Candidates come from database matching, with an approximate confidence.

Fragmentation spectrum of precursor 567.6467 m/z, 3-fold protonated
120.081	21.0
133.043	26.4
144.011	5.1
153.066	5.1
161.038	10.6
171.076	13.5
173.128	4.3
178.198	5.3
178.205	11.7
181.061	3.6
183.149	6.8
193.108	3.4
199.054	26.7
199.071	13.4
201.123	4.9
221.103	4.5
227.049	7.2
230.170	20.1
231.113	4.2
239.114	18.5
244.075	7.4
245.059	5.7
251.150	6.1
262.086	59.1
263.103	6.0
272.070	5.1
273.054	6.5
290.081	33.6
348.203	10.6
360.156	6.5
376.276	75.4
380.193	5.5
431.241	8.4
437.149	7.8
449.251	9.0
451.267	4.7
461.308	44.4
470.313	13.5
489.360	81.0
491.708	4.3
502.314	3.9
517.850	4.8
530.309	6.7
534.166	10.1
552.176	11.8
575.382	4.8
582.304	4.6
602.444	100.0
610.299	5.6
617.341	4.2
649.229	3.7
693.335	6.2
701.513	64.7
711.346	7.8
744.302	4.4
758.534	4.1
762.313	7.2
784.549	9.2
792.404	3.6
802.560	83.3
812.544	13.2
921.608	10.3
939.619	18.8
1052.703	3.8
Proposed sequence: C(+57.02)EFDPLHTVLLK(+229.16)
ID confidence: firm
Molecular formula: C75[13C]4H126N17[15N]O21S | Intensity explained: 79% | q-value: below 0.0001 | From protein: Cordon-bleu protein-like 1 (Cobll1, Q3UMF0) | Residues: 224-235 | Neutral mass: 1699.918 Da
Assignments:
120.081	21.0 imm F
133.043	26.4 a1
144.011	5.1 ?
153.066	5.1 ?
161.038	10.6 ?
171.076	13.5 ?
173.128	4.3 TV-CO internal
178.198	5.3 ?
178.205	11.7 ?
181.061	3.6 ?
183.149	6.8 ?
193.108	3.4 ?
199.054	26.7 ?
199.071	13.4 ?
201.123	4.9 TV internal
221.103	4.5 HT-H2O internal
227.049	7.2 ?
230.170	20.1 cleaved tag
231.113	4.2 ?
239.114	18.5 HT internal
244.075	7.4 ?
245.059	5.7 ?
251.150	6.1 LH internal
262.086	59.1 a2
263.103	6.0 FD internal
272.070	5.1 b2-H2O
273.054	6.5 ?
290.081	33.6 b2
348.203	10.6 PLH internal
360.156	6.5 FDP internal
376.276	75.4 y1
380.193	5.5 ?
431.241	8.4 ?
437.149	7.8 b3
449.251	9.0 PLHT internal
451.267	4.7 LHTV internal
461.308	44.4 y6-H2O²⁺
470.313	13.5 y6²⁺
489.360	81.0 y2
491.708	4.3 b8-H2O²⁺
502.314	3.9 ?
517.850	4.8 y7-H2O²⁺
530.309	6.7 ?
534.166	10.1 b4-H2O
552.176	11.8 b4
575.382	4.8 y8²⁺
582.304	4.6 ?
602.444	100.0 y3
610.299	5.6 ?
617.341	4.2 ?
649.229	3.7 b5
693.335	6.2 ?
701.513	64.7 y4
711.346	7.8 ?
744.302	4.4 b6-H2O
758.534	4.1 ?
762.313	7.2 b6
784.549	9.2 y5-H2O
792.404	3.6 ?
802.560	83.3 y5
812.544	13.2 ?
921.608	10.3 y6-H2O
939.619	18.8 y6
1052.703	3.8 y7

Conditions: The sample analysed here came from Mus musculus. Conditions of this sample: run type: fraction series; material: liver; genotype: Hlcs floxed; time: 24 h fasted; tmt mix: eGFP-injected control and iCre-injected Hlcs liver knockout; fraction: 3. enzyme=trypsin. Mass spectrometer: Orbitrap Fusion Lumos. Fragmentation method: HCD.